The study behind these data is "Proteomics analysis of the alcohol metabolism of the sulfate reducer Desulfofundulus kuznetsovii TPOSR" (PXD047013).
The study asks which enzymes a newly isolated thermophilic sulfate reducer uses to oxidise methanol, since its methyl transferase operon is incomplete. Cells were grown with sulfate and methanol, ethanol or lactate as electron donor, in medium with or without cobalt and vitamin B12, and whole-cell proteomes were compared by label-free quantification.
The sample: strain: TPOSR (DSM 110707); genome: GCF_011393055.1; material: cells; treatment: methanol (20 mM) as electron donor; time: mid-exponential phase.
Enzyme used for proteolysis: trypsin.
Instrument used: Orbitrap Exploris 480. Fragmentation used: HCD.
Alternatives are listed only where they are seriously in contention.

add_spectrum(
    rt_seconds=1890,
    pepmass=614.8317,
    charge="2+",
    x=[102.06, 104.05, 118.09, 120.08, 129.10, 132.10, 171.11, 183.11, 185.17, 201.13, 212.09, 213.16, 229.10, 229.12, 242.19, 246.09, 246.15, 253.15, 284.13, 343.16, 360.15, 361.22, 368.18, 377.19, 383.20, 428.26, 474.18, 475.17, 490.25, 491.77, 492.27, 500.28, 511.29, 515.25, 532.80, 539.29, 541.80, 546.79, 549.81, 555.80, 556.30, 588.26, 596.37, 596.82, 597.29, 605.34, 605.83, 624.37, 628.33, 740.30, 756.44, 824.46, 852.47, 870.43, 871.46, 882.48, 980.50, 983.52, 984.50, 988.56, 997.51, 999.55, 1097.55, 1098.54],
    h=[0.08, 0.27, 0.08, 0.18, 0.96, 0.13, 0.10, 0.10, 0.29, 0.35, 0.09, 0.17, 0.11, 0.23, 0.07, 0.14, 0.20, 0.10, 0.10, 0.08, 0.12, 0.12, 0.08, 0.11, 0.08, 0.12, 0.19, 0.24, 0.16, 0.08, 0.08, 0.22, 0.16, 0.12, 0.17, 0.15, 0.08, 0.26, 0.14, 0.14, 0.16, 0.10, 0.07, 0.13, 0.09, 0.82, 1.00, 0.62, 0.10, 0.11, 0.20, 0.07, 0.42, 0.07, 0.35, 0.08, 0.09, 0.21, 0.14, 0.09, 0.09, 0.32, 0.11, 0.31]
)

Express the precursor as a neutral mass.
It is 1227.649 Da, since (m/z − 1.00728) × 2 gives that value.

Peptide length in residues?
Residues: 11.

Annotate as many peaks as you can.
132.10 = y1 +L | 246.15 = y2 +N | 377.19 = y3 +M | 242.19 = b2 +IK | 428.26 = b4 +GE | 624.37 = b6 +PV | 361.22 = b7++ +P | 852.47 = b8 +M | 983.52 = b9 +M | 492.27 = b9++ | 1097.55 = b10 +N | 229.12 = y2-NH3 | 588.26 = y5-NH3 | 1098.54 = y10-NH3 | 605.83 = parent-H2O++ | 284.13 = internal-GEP | 383.20 = internal-GEPV | 474.18 = internal-PMMN | 102.06 = imm. E | 104.05 = imm. M

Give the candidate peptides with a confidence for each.
  IKGEPVPMMNL 99%

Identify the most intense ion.
m/z 605.83: parent-H2O++, the whole peptide after loss of water.

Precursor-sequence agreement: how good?
The theoretical value, m/z 614.8251, yields a relative error of +10.8 ppm.

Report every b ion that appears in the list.
b2, b4, b6, b7, b8, b9 and b10.